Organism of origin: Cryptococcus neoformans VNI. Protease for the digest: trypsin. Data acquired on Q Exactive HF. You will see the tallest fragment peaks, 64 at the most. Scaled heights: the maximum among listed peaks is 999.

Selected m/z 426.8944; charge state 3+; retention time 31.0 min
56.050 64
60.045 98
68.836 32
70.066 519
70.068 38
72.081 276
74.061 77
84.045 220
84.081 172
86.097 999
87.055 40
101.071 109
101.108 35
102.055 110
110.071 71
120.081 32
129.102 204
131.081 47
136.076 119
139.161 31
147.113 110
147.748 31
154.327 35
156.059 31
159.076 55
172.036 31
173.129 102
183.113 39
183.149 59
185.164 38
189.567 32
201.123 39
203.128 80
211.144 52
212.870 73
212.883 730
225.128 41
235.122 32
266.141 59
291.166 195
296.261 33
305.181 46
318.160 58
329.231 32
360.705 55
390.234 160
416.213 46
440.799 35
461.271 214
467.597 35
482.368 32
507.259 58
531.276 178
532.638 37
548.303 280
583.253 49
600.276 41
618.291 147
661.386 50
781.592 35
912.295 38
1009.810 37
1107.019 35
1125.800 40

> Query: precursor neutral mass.
Using (m/z − 1.00728) × 3, the mass is 1277.661 Da.

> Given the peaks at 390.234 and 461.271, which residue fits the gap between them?
Peak-to-peak difference 71.037; matches alanine (A), residue mass 71.037.

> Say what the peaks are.
y1 (147.113), y1++ (74.061), y3 (291.166), y4 (390.234), y5 (461.271), y6 (548.303), y7 (661.386), b5 (618.291), y1-H2O (129.102), y6-NH3 (531.276), y6-NH3++ (266.141), b5-H2O (600.276), a1 (101.108), internal SA-CO (131.081), internal SA (159.076), internal LS-CO (173.129), internal LS-H2O (183.113), internal LS (201.123), imm(S) (60.045), imm(V) (72.081), imm(E-H2O) (84.045), imm(K-NH3) (84.081), imm(L/I) (86.097), imm(Q) (101.071), imm(E) (102.055)

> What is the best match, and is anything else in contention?
KMTEQLSAVSGK
Match probability: 0.99
Other contenders: none

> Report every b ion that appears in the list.
b5.

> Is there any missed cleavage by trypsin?
The number of missed sites is 1: after K1.